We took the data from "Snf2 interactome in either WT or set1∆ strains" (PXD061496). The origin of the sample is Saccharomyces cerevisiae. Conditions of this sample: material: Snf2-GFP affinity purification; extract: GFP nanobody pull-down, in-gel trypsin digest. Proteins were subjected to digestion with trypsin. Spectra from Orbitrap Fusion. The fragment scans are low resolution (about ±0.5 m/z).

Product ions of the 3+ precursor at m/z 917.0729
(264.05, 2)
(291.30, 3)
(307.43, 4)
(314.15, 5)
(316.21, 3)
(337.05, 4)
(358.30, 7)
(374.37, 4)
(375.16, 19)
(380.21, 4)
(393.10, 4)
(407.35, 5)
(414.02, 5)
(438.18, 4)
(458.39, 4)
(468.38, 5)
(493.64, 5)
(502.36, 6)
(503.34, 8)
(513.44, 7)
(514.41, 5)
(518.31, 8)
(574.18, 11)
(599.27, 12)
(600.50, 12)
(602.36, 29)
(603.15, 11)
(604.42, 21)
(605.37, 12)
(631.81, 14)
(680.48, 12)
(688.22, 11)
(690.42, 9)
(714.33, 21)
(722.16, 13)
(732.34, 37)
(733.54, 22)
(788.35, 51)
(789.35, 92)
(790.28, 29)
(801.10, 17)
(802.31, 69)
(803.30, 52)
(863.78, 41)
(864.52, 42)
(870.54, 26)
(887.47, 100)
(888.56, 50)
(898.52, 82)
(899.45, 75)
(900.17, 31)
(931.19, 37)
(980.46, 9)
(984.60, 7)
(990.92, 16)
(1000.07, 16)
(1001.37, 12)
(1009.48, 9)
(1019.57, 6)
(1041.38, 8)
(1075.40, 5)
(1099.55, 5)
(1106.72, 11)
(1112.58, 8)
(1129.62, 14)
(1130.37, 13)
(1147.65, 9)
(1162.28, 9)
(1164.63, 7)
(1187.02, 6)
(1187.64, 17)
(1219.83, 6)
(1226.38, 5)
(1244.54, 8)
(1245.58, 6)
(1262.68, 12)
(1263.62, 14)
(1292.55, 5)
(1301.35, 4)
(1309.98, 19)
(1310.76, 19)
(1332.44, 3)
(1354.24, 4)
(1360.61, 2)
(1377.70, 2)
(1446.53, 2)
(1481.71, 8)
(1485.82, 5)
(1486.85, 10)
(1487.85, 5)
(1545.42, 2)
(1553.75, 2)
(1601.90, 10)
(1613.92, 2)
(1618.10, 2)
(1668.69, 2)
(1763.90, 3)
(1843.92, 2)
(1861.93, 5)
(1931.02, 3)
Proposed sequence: KYDEITHPPSTTDDENGDKNDNGGK via the M+2 peak
Probability: 99%
Modified residues: none; Chemical formula: C112H171N33O48; Monoisotopic mass: 2746.1954 Da; Share of listed intensity explained: 34%; Cleavages seen: 13 of 24; Protein match: SWI/SNF complex subunit SWI3 (SWI3, P32591); Protein positions: 463-487; Order not shown by the fragments: Y2-D3, I5-H7, P9-T12, E15-N16, G17-D18, N22-K25
Fragment matches: 264.05: a2, 375.16: y4, 407.35: b3, 518.31: b4-18, 574.18: y11^2, 604.42: y6, 631.81: y12^2, 680.48: y13-18^2, 714.33: y7-18, 732.34: y7, 801.10: b14^2, 870.54: b7-17, 887.47: b7, 888.56: b7 13C, 931.19: y18^2, 984.60: b8, 990.92: y19-17^2 or y19-18^2, 1001.37: y10-17, 1106.72: y21^2, 1129.62: b20^2, 1147.65: y11, 1162.28: y22-18^2, 1187.02: b21^2, 1262.68: y12, 1263.62: b23-18^2, 1309.98: y24^2, 1360.61: y13-17, 1377.70: y13, 1485.82: b13, 1763.90: y17, 1843.92: b16